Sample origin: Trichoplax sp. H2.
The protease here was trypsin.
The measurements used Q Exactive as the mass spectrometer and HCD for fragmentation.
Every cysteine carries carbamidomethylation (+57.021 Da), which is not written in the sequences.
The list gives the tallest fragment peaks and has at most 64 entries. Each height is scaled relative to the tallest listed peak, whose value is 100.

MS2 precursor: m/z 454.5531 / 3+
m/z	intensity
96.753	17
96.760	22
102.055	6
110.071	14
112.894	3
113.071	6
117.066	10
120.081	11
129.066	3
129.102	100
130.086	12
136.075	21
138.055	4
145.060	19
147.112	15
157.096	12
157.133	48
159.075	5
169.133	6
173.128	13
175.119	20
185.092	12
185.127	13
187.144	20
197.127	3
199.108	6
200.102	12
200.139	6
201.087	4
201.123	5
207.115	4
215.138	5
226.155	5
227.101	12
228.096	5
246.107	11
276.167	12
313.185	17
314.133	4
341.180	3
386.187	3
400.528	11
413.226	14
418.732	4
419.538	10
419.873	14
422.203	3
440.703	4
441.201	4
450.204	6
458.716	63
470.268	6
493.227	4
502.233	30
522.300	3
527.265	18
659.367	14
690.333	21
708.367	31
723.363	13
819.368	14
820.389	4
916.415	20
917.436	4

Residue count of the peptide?
It contains 12 residues.

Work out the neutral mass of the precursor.
Mass (neutral) 1360.637 Da, computed as (m/z − 1.00728) × 3.

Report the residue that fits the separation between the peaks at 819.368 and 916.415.
Gap of 97.047 observed, consistent with residue mass 97.053 for proline (P).

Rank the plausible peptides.
1) SGTLSPEYNHTR: confident

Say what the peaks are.
102.06 is immonium E, 110.07 is immonium H, 117.07 is a2, 136.08 is immonium Y, 145.06 is b2, 175.12 is y1, 207.12 is y3^2+, 228.10 is b3-H2O, 246.11 is b3, 276.17 is y2, 314.13 is internal SPE, 341.18 is b4-H2O, 413.23 is y3, 450.20 is y7-NH3^2+, 458.72 is y7^2+, 493.23 is y8-H2O^2+, 502.23 is y8^2+, 527.27 is y4, 690.33 is y5, 819.37 is y6, 916.42 is y7